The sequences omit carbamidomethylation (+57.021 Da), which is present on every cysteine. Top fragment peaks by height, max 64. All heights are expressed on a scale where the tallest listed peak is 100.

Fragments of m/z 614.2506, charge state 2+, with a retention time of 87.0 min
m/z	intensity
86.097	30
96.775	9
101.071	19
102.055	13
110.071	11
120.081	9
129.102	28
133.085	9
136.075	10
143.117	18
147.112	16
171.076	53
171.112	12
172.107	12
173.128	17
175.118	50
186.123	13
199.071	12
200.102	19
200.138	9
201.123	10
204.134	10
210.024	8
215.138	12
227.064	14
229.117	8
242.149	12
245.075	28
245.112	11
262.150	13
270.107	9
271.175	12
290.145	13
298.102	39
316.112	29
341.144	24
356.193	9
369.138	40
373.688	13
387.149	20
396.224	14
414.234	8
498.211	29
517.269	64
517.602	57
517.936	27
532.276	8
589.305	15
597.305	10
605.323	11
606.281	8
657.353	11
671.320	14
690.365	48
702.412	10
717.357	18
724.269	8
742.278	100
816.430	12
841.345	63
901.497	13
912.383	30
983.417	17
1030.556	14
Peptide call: EDAAVEDYCR
Certainty: 99%
Mods: only the fixed ones | Molecular formula: C49H74N14O21S | Theoretical neutral mass: 1226.4874 Da | Mass error: -0.6 ppm | Matched intensity: 38% | Backbone bonds with an ion: 6 of 9 | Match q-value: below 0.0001 | Stretches of unproven order: E1-D2, E6-D7, Y8-C9
Fragment matches:
86.097	30	unknown
96.775	9	unknown
101.071	19	unknown
102.055	13	a1
110.071	11	unknown
120.081	9	unknown
129.102	28	unknown
133.085	9	unknown
136.075	10	immonium Y
143.117	18	unknown
147.112	16	unknown
171.076	53	unknown
171.112	12	unknown
172.107	12	unknown
173.128	17	unknown
175.118	50	y1
186.123	13	unknown
199.071	12	unknown
200.102	19	unknown
200.138	9	unknown
201.123	10	unknown
204.134	10	unknown
210.024	8	unknown
215.138	12	unknown
227.064	14	b2-H2O
229.117	8	unknown
242.149	12	AAV internal
245.075	28	b2
245.112	11	unknown
262.150	13	unknown
270.107	9	unknown
271.175	12	unknown
290.145	13	unknown
298.102	39	b3-H2O
316.112	29	b3
341.144	24	unknown
356.193	9	unknown
369.138	40	b4-H2O
373.688	13	unknown
387.149	20	b4
396.224	14	unknown
414.234	8	unknown
498.211	29	y3
517.269	64	unknown
517.602	57	unknown
517.936	27	unknown
532.276	8	unknown
589.305	15	unknown
597.305	10	unknown
605.323	11	unknown
606.281	8	unknown
657.353	11	unknown
671.320	14	unknown
690.365	48	unknown
702.412	10	unknown
717.357	18	unknown
724.269	8	y5-H2O
742.278	100	y5
816.430	12	unknown
841.345	63	y6
901.497	13	unknown
912.383	30	y7
983.417	17	y8
1030.556	14	unknown

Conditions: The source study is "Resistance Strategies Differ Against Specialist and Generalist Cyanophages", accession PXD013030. Experimental condition: organism: Synechococcus; treatment: cyanophage infection. Digestion of the proteins employed trypsin. Peptides were fragmented with HCD and the spectra were recorded on Q Exactive.